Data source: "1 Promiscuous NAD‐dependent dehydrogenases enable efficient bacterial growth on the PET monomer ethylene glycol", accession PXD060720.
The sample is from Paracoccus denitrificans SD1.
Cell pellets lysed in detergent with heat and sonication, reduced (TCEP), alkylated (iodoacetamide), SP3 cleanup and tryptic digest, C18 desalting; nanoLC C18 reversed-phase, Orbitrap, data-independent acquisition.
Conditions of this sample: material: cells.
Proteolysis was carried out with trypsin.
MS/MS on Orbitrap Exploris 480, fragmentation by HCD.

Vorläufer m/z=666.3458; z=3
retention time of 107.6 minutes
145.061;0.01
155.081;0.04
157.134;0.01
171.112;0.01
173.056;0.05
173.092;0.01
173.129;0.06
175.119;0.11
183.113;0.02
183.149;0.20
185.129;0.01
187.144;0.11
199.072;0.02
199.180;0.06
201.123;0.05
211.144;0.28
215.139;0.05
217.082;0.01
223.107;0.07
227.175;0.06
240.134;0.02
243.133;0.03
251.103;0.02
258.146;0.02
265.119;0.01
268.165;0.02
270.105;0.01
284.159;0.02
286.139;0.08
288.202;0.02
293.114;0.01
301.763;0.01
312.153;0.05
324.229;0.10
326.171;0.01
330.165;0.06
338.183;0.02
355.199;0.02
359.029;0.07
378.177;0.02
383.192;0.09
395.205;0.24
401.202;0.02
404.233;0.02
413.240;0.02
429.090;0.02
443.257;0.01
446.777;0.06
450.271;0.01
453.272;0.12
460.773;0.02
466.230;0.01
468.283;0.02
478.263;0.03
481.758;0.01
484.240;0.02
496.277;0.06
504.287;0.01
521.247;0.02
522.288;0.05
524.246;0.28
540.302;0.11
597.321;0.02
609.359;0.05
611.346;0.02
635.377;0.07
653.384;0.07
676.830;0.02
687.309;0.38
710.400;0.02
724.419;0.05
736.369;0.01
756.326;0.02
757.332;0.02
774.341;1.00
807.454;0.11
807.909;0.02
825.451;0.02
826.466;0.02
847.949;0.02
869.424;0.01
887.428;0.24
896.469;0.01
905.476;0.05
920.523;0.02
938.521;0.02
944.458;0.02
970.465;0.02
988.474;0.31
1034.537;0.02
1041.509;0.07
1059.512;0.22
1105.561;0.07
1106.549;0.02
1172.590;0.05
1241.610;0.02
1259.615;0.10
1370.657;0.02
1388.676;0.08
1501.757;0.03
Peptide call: GDLPLIESLATLSYEGYR
Match confidence: 0.99
Runners-up: none close
PTMs: none | Molecular formula: C90H141N21O30 | Mass error: +0.1 ppm | Bond coverage: 16 of 17 | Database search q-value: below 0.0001
Fragment matches: y1 (175.119), y2 (338.183), y3 (395.205), y4 (524.246), y5 (687.309), y6 (774.341), y7 (887.428), y8 (988.474), y9 (1059.512), y10 (1172.590), y11 (1259.615), y12 (1388.676), y13 (1501.757), b2 (173.056), b3 (286.139), b4 (383.192), b5 (496.277), b6 (609.359), b9 (938.521), y3-NH3 (378.177), y6-H2O (756.326), y7-H2O (869.424), y8-H2O (970.465), y9-H2O (1041.509), y9-H2O++ (521.247), y11-H2O (1241.610), y12-H2O (1370.657), b5-H2O (478.263), a2 (145.061), a3 (258.146), a4 (355.199), a5 (468.283), int(AT-H2O) (155.081), int(LA-CO) (157.134), int(AT) (173.092), int(SL-CO) (173.129), int(SL-H2O) (183.113), int(LP-CO) (183.149), int(LA) (185.129), int(TL-CO) (187.144), int(ES-H2O) (199.072), int(LI-CO) (199.180), int(SL) (201.123), int(LP) (211.144), int(TL) (215.139), int(ES) (217.082), int(SY-CO) (223.107), int(LI) (227.175), int(IE) (243.133), int(SY) (251.103), int(YE-CO) (265.119), int(YE) (293.114), int(IES-H2O) (312.153), int(LPL) (324.229), int(DLP) (326.171), int(IES) (330.165), int(ESLA) (401.202), int(PLIE) (453.272), int(PLIES) (540.302), int(PLIESL) (653.384)